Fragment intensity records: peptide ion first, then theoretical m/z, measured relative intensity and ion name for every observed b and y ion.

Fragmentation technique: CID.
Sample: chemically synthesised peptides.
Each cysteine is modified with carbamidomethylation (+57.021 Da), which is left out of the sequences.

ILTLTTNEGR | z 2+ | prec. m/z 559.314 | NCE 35
> 175.119:6 y1
> 227.175:242 b2
> 232.140:47 y2
> 328.223:179 b3
> 339.164:5 y6²⁺
> 361.183:45 y3
> 395.706:29 y7²⁺
> 441.307:80 b4
> 446.230:246 y8²⁺
> 475.226:152 y4
> 502.772:52 y9²⁺
> 542.355:135 b5
> 576.274:327 y5
> 643.403:24 b6
> 677.321:641 y6
> 757.445:16 b7
> 790.405:267 y7
> 886.488:27 b8
> 891.453:999 y8
> 943.509:8 b9
> 1004.537:25 y9

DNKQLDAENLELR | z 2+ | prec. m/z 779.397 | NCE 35
> 230.077:5 b2
> 288.203:87 y2
> 358.172:57 b3
> 393.193:1 b7²⁺
> 417.246:65 y3
> 486.231:140 b4
> 530.330:54 y4
> 571.278:9 b10²⁺
> 599.315:110 b5
> 644.373:142 y5
> 664.862:346 y11²⁺
> 714.342:236 b6
> 721.884:999 y12²⁺
> 773.415:98 y6
> 785.379:3 b7
> 844.452:519 y7
> 914.421:53 b8
> 959.479:463 y8
> 1028.464:9 b9
> 1072.563:500 y9
> 1141.548:25 b10
> 1200.622:445 y10
> 1270.591:65 b11
> 1328.717:4 y11
> 1383.675:23 b12

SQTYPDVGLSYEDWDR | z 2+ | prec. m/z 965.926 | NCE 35
> 290.146:4 y2
> 317.146:31 b3
> 476.225:62 y3
> 480.209:57 b4
> 542.241:2 y8²⁺
> 577.262:9 b5
> 591.252:58 y4
> 620.286:2 y10²⁺
> 677.799:2 y11²⁺
> 692.289:25 b6
> 720.295:57 y5
> 726.326:179 y12²⁺
> 791.357:109 b7
> 807.857:160 y13²⁺
> 848.378:13 b8
> 858.381:145 y14²⁺
> 883.358:93 y6
> 922.410:9 y15²⁺
> 970.390:16 y7
> 1048.495:22 b10
> 1083.474:47 y8
> 1140.496:468 y9
> 1211.558:12 b11
> 1239.564:104 y10
> 1340.600:18 b12
> 1354.591:33 y11
> 1451.644:999 y12
> 1455.627:37 b13
> 1614.707:60 y13
> 1641.707:5 b14
> 1715.755:43 y14
> 1756.734:15 b15

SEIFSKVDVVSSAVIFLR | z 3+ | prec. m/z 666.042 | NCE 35
> 217.082:44 b2
> 218.139:2 y3²⁺
> 288.203:155 y2
> 324.216:4 y5²⁺
> 330.166:44 b3
> 346.684:9 b6²⁺
> 359.734:7 y6²⁺
> 396.219:10 b7²⁺
> 403.250:20 y7²⁺
> 435.271:618 y3
> 446.766:62 y8²⁺
> 477.234:42 b4
> 496.300:54 y9²⁺
> 503.266:120 b9²⁺
> 545.835:24 y10²⁺
> 548.355:805 y4
> 552.800:310 b10²⁺
> 564.266:36 b5
> 596.316:173 b11²⁺
> 603.348:25 y11²⁺
> 639.832:93 b12²⁺
> 647.424:999 y5
> 675.351:274 b13²⁺
> 692.361:55 b6
> 718.461:252 y6
> 724.885:688 b14²⁺
> 760.446:54 y14²⁺
> 781.427:565 b15²⁺
> 791.430:29 b7
> 805.493:287 y7
> 833.980:134 y15²⁺
> 854.961:279 b16²⁺
> 890.522:175 y16²⁺
> 892.525:319 y8
> 906.457:44 b8
> 911.503:222 b17²⁺
> 991.594:28 y9
> 1005.525:175 b9
> 1090.662:8 y10
> 1104.594:115 b10
> 1191.626:12 b11
> 1205.689:2 y11
> 1278.658:4 b12
> 1349.695:21 b13
> 1448.763:1 b14

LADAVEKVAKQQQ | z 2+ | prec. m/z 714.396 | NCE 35
> 275.135:81 y2
> 300.155:248 b3
> 351.201:38 y6²⁺
> 364.203:1 b7²⁺
> 371.193:214 b4
> 403.194:119 y3
> 415.248:55 y7²⁺
> 449.256:2 b9²⁺
> 470.261:259 b5
> 479.769:44 y8²⁺
> 513.303:21 b10²⁺
> 529.304:73 y9²⁺
> 531.289:681 y4
> 564.822:684 y10²⁺
> 577.332:80 b11²⁺
> 599.304:269 b6
> 602.326:875 y5
> 622.336:468 y11²⁺
> 641.362:435 b12²⁺
> 657.854:137 y12²⁺
> 701.394:551 y6
> 727.398:153 b7
> 826.467:863 b8
> 829.489:709 y7
> 897.504:999 b9
> 958.532:921 y8
> 1025.599:460 b10
> 1057.600:250 y9
> 1128.637:45 y10
> 1153.658:340 b11
> 1243.664:46 y11
> 1281.716:109 b12
> 1314.701:2 y12

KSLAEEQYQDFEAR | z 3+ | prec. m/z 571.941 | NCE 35
> 165.113:1 b3²⁺
> 175.119:14 y1
> 188.103:1 y3²⁺
> 200.631:1 b4²⁺
> 216.134:8 b2
> 246.156:105 y2
> 261.637:22 y4²⁺
> 265.153:2 b5²⁺
> 319.151:27 y5²⁺
> 329.218:45 b3
> 329.674:45 b6²⁺
> 375.199:202 y3
> 383.180:167 y6²⁺
> 393.703:110 b7²⁺
> 400.255:95 b4
> 464.712:299 y7²⁺
> 475.235:300 b8²⁺
> 522.267:357 y4
> 528.741:31 y8²⁺
> 529.298:230 b5
> 539.264:661 b9²⁺
> 593.262:62 y9²⁺
> 596.778:263 b10²⁺
> 637.294:999 y5
> 657.784:31 y10²⁺
> 658.341:152 b6
> 670.312:71 b11²⁺
> 693.302:27 y11²⁺
> 734.833:128 b12²⁺
> 749.844:67 y12²⁺
> 765.353:450 y6
> 770.352:57 b13²⁺
> 786.399:400 b7
> 793.360:34 y13²⁺
> 928.416:135 y7
> 949.463:222 b8
> 1056.474:3 y8
> 1077.521:20 b9
> 1185.517:1 y9
> 1192.548:11 b10
> 1339.616:1 b11

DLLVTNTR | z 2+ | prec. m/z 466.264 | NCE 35
> 175.119:5 y1
> 229.118:428 b2
> 246.132:1 y4²⁺
> 276.167:42 y2
> 342.202:615 b3
> 352.208:169 y6²⁺
> 390.210:113 y3
> 408.751:13 y7²⁺
> 441.271:613 b4
> 491.257:956 y4
> 542.318:79 b5
> 590.326:999 y5
> 656.361:16 b6
> 703.410:545 y6
> 757.409:7 b7
> 816.494:1 y7

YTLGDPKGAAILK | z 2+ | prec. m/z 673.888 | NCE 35
> 260.197:47 y2
> 265.118:57 b2
> 350.739:3 y7²⁺
> 373.281:15 y3
> 378.202:8 b3
> 388.203:4 b7²⁺
> 399.266:101 y8²⁺
> 435.224:12 b4
> 444.318:15 y4
> 452.232:1 b9²⁺
> 456.779:5 y9²⁺
> 485.290:49 y10²⁺
> 515.355:10 y5
> 541.832:267 y11²⁺
> 544.293:32 b11²⁺
> 550.251:307 b5
> 572.377:70 y6
> 592.356:155 y12²⁺
> 600.835:11 b12²⁺
> 647.304:12 b6
> 700.472:14 y7
> 775.398:10 b7
> 797.524:999 y8
> 832.420:5 b8
> 903.457:16 b9
> 912.551:58 y9
> 969.573:166 y10
> 974.494:51 b10
> 1082.657:96 y11
> 1087.578:147 b11
> 1183.704:7 y12
> 1200.662:117 b12

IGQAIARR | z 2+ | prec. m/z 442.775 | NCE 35
> 171.113:93 b2
> 175.119:693 y1
> 258.174:70 y4²⁺
> 293.693:145 y5²⁺
> 299.171:336 b3
> 331.220:72 y2
> 357.722:544 y6²⁺
> 370.208:390 b4
> 386.233:999 y7²⁺
> 402.257:491 y3
> 483.293:57 b5
> 515.341:203 y4
> 554.330:59 b6
> 586.378:340 y5
> 710.431:791 b7
> 714.437:41 y6
> 771.458:85 y7

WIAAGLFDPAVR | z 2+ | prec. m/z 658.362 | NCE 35
> 274.187:7 y2
> 300.171:207 b2
> 345.224:4 y3
> 352.690:1 y6²⁺
> 371.208:201 b3
> 409.232:1 y7²⁺
> 437.743:2 y8²⁺
> 442.245:587 b4
> 442.277:587 y4
> 473.261:3 y9²⁺
> 499.266:116 b5
> 508.780:58 y10²⁺
> 557.304:262 y5
> 565.322:17 y11²⁺
> 612.350:396 b6
> 704.373:719 y6
> 759.419:158 b7
> 817.457:205 y7
> 874.446:875 b8
> 874.478:875 y8
> 945.515:368 y9
> 971.499:1 b9
> 1016.552:999 y10
> 1042.536:6 b10
> 1129.636:12 y11
> 1141.604:45 b11

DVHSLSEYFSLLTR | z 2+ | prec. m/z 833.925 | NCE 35
> 276.167:21 y2
> 352.162:169 b3
> 389.251:42 y3
> 439.194:135 b4
> 450.253:7 y7²⁺
> 502.335:46 y4
> 552.278:103 b5
> 558.290:10 y9²⁺
> 589.367:133 y5
> 614.832:25 y10²⁺
> 639.310:113 b6
> 658.348:17 y11²⁺
> 696.346:9 b12²⁺
> 726.878:999 y12²⁺
> 736.435:234 y6
> 768.352:139 b7
> 776.412:370 y13²⁺
> 899.499:280 y7
> 931.416:131 b8
> 1028.541:214 y8
> 1078.484:110 b9
> 1115.573:682 y9
> 1165.516:31 b10
> 1228.657:291 y10
> 1278.600:25 b11
> 1315.689:510 y11
> 1391.684:34 b12
> 1452.748:21 y12
> 1492.732:14 b13

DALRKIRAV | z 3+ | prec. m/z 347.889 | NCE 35
> 118.086:2 y1
> 173.116:1 y3²⁺
> 187.071:55 b2
> 189.123:4 y2
> 228.632:9 b4²⁺
> 229.658:21 y4²⁺
> 292.679:3 b5²⁺
> 293.705:24 y5²⁺
> 300.155:4 b3
> 345.224:1 y3
> 349.221:1 b6²⁺
> 371.756:112 y6²⁺
> 427.272:5 b7²⁺
> 428.298:999 y7²⁺
> 456.257:22 b4
> 458.309:86 y4
> 462.791:48 b8²⁺
> 463.817:227 y8²⁺
> 584.352:13 b5
> 586.404:16 y5
> 697.436:1 b6
> 926.626:1 y8

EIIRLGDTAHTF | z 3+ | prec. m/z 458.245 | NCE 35
> 166.086:402 y1
> 202.600:6 y3²⁺
> 267.134:54 y2
> 288.642:166 y5²⁺
> 313.205:79 b5²⁺
> 346.156:219 y6²⁺
> 374.667:77 y7²⁺
> 399.229:24 b7²⁺
> 404.193:62 y3
> 431.209:248 y8²⁺
> 449.753:871 b8²⁺
> 475.230:358 y4
> 485.272:13 b9²⁺
> 509.259:689 y9²⁺
> 553.801:32 b10²⁺
> 565.801:194 y10²⁺
> 576.278:293 y5
> 604.325:999 b11²⁺
> 625.403:7 b5
> 682.425:6 b6
> 691.305:598 y6
> 748.326:230 y7
> 861.410:13 y8
> 1017.511:3 y9